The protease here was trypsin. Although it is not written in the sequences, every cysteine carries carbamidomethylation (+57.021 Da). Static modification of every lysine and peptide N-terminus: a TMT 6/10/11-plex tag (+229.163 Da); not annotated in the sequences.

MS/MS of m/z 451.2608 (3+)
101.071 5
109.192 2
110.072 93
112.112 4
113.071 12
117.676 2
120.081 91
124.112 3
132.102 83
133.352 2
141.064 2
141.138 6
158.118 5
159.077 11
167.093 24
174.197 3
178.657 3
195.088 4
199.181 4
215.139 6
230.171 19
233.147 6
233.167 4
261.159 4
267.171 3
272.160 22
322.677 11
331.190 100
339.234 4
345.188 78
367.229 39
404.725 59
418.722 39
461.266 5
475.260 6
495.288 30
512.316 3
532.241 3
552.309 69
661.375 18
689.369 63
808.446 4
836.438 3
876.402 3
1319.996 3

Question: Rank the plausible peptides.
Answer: HQGHFLLGTL
Confidence: 99%

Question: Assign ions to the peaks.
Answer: immonium Q = 101.071; immonium H = 110.072; immonium F = 120.081; y1 = 132.102; internal-GT-18 = 141.064; internal-GT = 159.077; internal-GH-28 = 167.093; internal-GH = 195.088; y2-18 = 215.139; intact tag = 230.171; y2 = 233.147; internal-FL-28 = 233.167; internal-FL = 261.159; y3-18 = 272.160; a1 = 339.234; b4^2+ = 345.188; b1 = 367.229; b5^2+ = 418.722; b6^2+ = 475.260; b2 = 495.288; b3 = 552.309; a4 = 661.375; b4 = 689.369; a5 = 808.446; b5 = 836.438

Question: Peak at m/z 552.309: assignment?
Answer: For m/z 552.309, the assignment is b3: the first 3 residues (HQG), charge 1+.

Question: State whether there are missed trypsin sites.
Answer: No, none.

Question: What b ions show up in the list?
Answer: b1, b2, b3, b4, b5 and b6.